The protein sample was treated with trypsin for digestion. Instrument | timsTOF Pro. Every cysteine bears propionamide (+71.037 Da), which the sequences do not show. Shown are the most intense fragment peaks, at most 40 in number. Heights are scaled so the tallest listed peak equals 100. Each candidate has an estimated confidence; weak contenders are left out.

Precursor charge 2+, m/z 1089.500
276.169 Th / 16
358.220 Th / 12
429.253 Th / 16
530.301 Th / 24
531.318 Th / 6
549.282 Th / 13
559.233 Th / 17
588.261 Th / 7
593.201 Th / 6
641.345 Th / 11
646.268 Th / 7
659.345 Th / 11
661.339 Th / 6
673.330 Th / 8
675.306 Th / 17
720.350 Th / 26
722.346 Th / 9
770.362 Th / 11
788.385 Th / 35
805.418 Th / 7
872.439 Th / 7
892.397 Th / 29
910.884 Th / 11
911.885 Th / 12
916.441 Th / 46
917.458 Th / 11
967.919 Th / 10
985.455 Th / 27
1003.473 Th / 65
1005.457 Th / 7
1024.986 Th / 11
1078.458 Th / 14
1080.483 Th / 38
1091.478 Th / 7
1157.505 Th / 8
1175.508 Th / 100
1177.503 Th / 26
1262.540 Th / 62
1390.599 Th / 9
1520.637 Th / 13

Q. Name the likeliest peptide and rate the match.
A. MLLATEEQSPGEGDGNCVTR (99%)

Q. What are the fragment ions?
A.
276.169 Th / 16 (y2)
358.220 Th / 12 (b3)
429.253 Th / 16 (b4)
530.301 Th / 24 (b5)
531.318 Th / 6 (?)
549.282 Th / 13 (y4)
559.233 Th / 17 (?)
588.261 Th / 7 (y11(2+))
593.201 Th / 6 (?)
641.345 Th / 11 (b6-H2O)
646.268 Th / 7 (?)
659.345 Th / 11 (b6)
661.339 Th / 6 (?)
673.330 Th / 8 (?)
675.306 Th / 17 (?)
720.350 Th / 26 (y6)
722.346 Th / 9 (?)
770.362 Th / 11 (b7-H2O)
788.385 Th / 35 (b7)
805.418 Th / 7 (?)
872.439 Th / 7 (?)
892.397 Th / 29 (y8)
910.884 Th / 11 (y17(2+))
911.885 Th / 12 (?)
916.441 Th / 46 (b8)
917.458 Th / 11 (?)
967.919 Th / 10 (?)
985.455 Th / 27 (b9-H2O)
1003.473 Th / 65 (b9)
1005.457 Th / 7 (?)
1024.986 Th / 11 (?)
1078.458 Th / 14 (y10)
1080.483 Th / 38 (precursor-H2O(2+))
1091.478 Th / 7 (?)
1157.505 Th / 8 (y11-H2O)
1175.508 Th / 100 (y11)
1177.503 Th / 26 (?)
1262.540 Th / 62 (y12)
1390.599 Th / 9 (y13)
1520.637 Th / 13 (?)